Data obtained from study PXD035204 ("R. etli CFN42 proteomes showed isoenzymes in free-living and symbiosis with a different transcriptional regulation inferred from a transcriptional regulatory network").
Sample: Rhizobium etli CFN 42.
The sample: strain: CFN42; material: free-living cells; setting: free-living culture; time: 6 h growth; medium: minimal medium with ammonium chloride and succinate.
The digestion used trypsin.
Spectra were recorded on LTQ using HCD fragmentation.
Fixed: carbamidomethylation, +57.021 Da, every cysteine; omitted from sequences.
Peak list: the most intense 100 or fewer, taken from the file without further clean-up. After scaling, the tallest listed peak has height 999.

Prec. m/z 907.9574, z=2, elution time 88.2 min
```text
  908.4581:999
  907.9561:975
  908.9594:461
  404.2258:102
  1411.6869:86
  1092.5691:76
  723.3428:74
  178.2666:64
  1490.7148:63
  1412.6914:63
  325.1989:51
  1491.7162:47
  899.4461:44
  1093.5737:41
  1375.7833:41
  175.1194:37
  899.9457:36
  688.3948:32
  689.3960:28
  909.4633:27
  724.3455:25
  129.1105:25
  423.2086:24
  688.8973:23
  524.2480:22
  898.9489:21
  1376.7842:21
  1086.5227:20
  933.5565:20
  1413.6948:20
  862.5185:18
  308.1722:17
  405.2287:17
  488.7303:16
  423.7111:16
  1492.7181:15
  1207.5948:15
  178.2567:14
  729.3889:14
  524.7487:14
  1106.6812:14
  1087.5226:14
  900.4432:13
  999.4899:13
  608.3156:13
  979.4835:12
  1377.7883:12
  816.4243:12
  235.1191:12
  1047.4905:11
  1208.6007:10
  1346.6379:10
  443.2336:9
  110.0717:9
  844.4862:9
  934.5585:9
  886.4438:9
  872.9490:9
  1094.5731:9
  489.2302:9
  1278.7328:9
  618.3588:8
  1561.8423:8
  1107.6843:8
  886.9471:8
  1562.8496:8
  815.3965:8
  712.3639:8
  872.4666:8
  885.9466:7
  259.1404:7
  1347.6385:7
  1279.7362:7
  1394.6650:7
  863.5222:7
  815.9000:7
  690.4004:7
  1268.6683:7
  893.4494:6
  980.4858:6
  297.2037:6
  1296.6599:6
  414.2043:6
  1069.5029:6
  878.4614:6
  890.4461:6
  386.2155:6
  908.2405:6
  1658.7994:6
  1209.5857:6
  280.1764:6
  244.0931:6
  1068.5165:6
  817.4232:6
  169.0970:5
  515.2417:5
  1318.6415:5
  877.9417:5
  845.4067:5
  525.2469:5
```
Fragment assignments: {"175.1194": "y1", "404.2258": "y3", "729.3889": "y6", "816.4243": "y7", "979.4835": "y8", "1092.5691": "y9", "1207.5948": "y10", "1490.7148": "y13", "169.0970": "b2", "325.1989": "b3", "608.3156": "b6", "723.3428": "b7", "999.4899": "b9", "1086.5227": "b10", "1296.6599": "b12", "1411.6869": "b13", "259.1404": "y2-NH3", "386.2155": "y3-H2O", "712.3639": "y6-NH3", "815.3965": "y14-NH3^2", "308.1722": "b3-NH3", "1068.5165": "b10-H2O", "1069.5029": "b10-NH3", "1394.6650": "b13-NH3", "297.2037": "a3", "1268.6683": "a12", "898.9489": "precursor-H2O^2", "899.4461": "precursor-NH3^2", "907.9561": "precursor^2", "244.0931": "DQ internal", "405.2287": "y3+i", "724.3455": "b7+i", "815.9000": "y14-NH3^2+i", "817.4232": "y7+i", "899.9457": "precursor-NH3^2+i", "900.4432": "precursor-NH3^2+2i", "908.4581": "precursor^2+i", "908.9594": "precursor^2+2i", "909.4633": "precursor^2+3i", "980.4858": "y8+i", "1087.5226": "b10+i", "1093.5737": "y9+i", "1094.5731": "y9+2i", "1208.6007": "y10+i", "1412.6914": "b13+i", "1413.6948": "b13+2i", "1491.7162": "y13+i", "1492.7181": "y13+2i"}
Top hit: PARPGEDLYSPLDQTR
Certainty: near certain
Modified residues: none; Chemical formula: C78H123N23O27; Theoretical neutral mass: 1813.8959 Da; Mass error: +2.4 ppm; Matched intensity: 84%; Bonds covered: 10 of 15; Taxon: Rhizobium etli; Stretches of unproven order: P1-A2, P4-E6, P11-L12, Q14-T15